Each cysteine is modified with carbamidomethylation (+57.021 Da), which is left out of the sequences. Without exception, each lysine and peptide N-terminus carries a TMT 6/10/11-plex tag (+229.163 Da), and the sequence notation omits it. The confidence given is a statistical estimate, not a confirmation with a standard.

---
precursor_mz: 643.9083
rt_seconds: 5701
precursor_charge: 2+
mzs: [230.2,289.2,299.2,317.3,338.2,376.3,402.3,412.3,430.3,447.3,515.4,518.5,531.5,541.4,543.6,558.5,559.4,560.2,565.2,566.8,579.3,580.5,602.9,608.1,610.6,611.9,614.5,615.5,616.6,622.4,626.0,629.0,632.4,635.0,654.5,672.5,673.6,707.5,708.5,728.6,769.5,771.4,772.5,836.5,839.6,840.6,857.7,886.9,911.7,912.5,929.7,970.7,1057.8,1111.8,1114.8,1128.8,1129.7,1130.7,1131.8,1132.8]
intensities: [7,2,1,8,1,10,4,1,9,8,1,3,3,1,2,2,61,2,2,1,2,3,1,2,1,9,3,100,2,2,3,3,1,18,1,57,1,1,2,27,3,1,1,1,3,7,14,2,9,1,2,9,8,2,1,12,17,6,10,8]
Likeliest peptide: SLELPAAK (prob. 99%)
Mods: only the fixed ones | Chemical formula: C53[13C]8H105N11[15N]2O16 | Mass error: +0.7 ppm | Bonds covered: 7 of 7 | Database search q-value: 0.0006 | Protein match: Cysteine and histidine-rich domain-containing protein 1 (CHORDC1, Q9UHD1) | Position in protein: 314-321 | Organism: Homo sapiens | Order not shown by the fragments: none
What each peak is:
376.3,y1
447.3,y2
518.5,y3
615.5,y4
728.6,y5
857.7,y6
970.7,y7
317.3,b1
430.3,b2
559.4,b3
672.5,b4
769.5,b5
911.7,b7
839.6,y6-H2O
402.3,a2
531.5,a3
635.0,precursor-H2O++
560.2,b3 13C
616.6,y4 13C
673.6,b4 13C
912.5,b7 13C

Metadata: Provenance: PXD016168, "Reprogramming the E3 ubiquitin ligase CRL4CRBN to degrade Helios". Source organism: Homo sapiens. Conditions of this sample: run type: fraction series; strain: Jurkat; material: cells; health: T-cell acute lymphoblastic leukemia cell line; time: 4 hours; tmt channels: vehicle (DMSO) x3, ALV1 1 µM, ALV2 1 µM; fraction: 19. For digestion, trypsin was used. Fragmentation was carried out by CID, with Orbitrap Fusion Lumos as the instrument. MS2 resolution: low (0.5 m/z tolerance).